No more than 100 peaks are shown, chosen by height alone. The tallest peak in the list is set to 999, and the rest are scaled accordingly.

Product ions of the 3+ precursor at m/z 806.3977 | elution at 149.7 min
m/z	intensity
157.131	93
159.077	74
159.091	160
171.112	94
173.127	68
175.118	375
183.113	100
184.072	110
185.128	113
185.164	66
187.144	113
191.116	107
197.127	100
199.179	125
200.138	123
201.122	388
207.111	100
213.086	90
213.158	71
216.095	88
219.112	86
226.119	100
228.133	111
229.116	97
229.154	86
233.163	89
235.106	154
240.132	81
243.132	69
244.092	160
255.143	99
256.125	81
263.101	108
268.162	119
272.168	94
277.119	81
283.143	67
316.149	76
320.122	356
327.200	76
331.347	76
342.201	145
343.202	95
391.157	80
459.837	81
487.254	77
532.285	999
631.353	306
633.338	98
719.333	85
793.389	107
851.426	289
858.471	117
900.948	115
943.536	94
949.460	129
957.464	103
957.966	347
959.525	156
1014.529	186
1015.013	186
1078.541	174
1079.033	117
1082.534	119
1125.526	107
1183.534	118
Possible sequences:
1) FDGALNVDVTEFQTNLVPYPR and a sodium ion in place of a proton (+21.982 Da), position not fixed by the fragments [65%]
2) FDGAINVDVTEFQTNLVPYPR + a sodium ion in place of a proton (+21.982 Da) (site open) [25%]
I/L variants: identical fragment masses.
Precursor neutral mass: 2416.171 Da
Labelled peaks (first sequence):
175.118,y1
235.106,a2
244.092,int DGA
255.143,y2-NH3
263.101,b2
272.168,y2
316.149,int DVT
320.122,b3
327.200,int LNV
391.157,b4
532.285,y4
631.353,y5
793.389,y13 2+
858.471,y7
957.464,y16 2+
959.525,y8

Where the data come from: The protease here was trypsin. Acquisition details: instrument Q Exactive, fragmentation HCD.